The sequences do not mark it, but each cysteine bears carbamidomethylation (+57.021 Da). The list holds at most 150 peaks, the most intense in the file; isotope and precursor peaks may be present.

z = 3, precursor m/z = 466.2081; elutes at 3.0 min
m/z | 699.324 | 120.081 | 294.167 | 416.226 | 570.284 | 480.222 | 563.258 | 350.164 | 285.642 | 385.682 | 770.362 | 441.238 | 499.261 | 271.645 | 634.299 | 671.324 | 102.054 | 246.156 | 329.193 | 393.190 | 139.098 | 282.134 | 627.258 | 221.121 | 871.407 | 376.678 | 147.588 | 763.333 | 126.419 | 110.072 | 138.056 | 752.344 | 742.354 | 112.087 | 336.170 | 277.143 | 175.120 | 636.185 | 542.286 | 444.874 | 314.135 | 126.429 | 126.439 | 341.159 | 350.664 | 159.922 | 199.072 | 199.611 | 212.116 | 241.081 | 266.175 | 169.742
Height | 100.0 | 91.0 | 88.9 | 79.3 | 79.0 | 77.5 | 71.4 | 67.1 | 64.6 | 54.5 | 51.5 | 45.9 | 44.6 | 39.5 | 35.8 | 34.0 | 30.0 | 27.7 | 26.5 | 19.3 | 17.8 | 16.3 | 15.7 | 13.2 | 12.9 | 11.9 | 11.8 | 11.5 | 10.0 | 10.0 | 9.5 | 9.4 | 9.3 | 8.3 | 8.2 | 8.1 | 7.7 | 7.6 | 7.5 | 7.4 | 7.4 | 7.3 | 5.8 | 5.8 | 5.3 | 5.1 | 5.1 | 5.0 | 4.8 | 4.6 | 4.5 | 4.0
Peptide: RHFEEAM(ox)SM(ox)AR
Probability correct: 0.99
Other possibilities: none
Share of listed intensity explained: 85%; Backbone bonds with an ion: 9 of 10; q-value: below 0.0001; Protein match: CDC48 protein (SMACR_00109, A0A8S8ZNS3); Protein's organism: Sordaria macrospora; Measured neutral mass: 1395.602 Da; Residues whose order the peaks leave open: R1-H2
Labelled peaks:
102.05,immonium E
110.07,immonium H
112.09,immonium R-NH3
120.08,immonium F
147.59,b2 2+
175.12,y1
212.12,b3-H2O 2+
221.12,b3 2+
246.16,y2
266.18,a2
277.14,b2-NH3
282.13,y5-CH4SO 2+
285.64,b4 2+
294.17,b2
314.14,y5 2+
329.19,y3-CH4SO
341.16,b5-H2O 2+
350.16,b5 2+
350.66,b5 2+ isotope
376.68,b6-H2O 2+
385.68,b6 2+
393.19,y3
416.23,y4-CH4SO
441.24,b3
444.87,precursor-CH4SO 3+
480.22,y4
542.29,a4
563.26,y5-CH4SO
570.28,b4
627.26,y5
634.30,y6-CH4SO
671.32,a5
699.32,b5
752.34,b6-H2O
770.36,b6

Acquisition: Source organism: Sordaria macrospora. Sample details: strain: R19027 (wild type); genotype: wild type; genome: PRJNA391581; material: mycelium; time: 7 days; medium: BMM liquid medium; method: trypsin digestion, pH 8. The protease here was trypsin.